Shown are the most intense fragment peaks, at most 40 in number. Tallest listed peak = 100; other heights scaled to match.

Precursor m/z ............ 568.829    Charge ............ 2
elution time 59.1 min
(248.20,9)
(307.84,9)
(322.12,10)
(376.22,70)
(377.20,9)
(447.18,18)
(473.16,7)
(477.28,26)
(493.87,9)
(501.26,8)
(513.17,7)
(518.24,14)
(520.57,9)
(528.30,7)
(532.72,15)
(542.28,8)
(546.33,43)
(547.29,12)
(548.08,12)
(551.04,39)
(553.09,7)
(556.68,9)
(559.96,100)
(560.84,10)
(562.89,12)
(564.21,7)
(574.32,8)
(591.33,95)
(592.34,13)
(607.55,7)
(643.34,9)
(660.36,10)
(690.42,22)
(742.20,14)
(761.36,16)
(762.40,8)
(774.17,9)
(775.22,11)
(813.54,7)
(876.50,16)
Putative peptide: LFDAVNTK[TMT6plex] (confidence 99%)
Modifications: a TMT 6/10/11-plex tag on K8 | Calculated mass: 1135.6440 Da | Backbone bonds with an ion: 5 of 7 | From protein: RNA-binding protein 26 (RBM26, Q5T8P6) | Observed mass: 1135.643 Da | Order not fixed by the main ion series: L1-F2, D3-A4
Fragment ions: {"376.22": "y1", "377.20": "y1 13C", "447.18": "b4", "477.28": "y2", "518.24": "a5", "528.30": "b5-H2O", "546.33": "b5", "547.29": "b5 13C", "559.96": "precursor-H2O++", "574.32": "y3-NH3", "591.33": "y3", "592.34": "y3 13C", "643.34": "b6-NH3", "660.36": "b6", "690.42": "y4", "761.36": "b7 or y5", "876.50": "y6"}

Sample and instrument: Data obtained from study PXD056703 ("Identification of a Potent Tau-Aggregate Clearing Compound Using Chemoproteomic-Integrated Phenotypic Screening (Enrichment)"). Sample: Homo sapiens. Chemoproteomic target identification for a tau-aggregate clearing compound: SH-SY5Y cells were treated with photoaffinity/alkyne probe compounds with or without excess competitor compound, and probe-labelled proteins were enriched and quantified by TMT multiplexing. The study aims to find the protein targets (e.g. ER thioredoxin-domain proteins) that mediate tau aggregate clearance. The sample: strain: SH-SY5Y; material: cell lysate; extract: streptavidin enrichment of probe-labelled proteins. Peptides were generated by digestion with trypsin. Instrument: Orbitrap Fusion Lumos; fragmentation: CID. Fragment masses are of low resolution, good to about 0.5 m/z.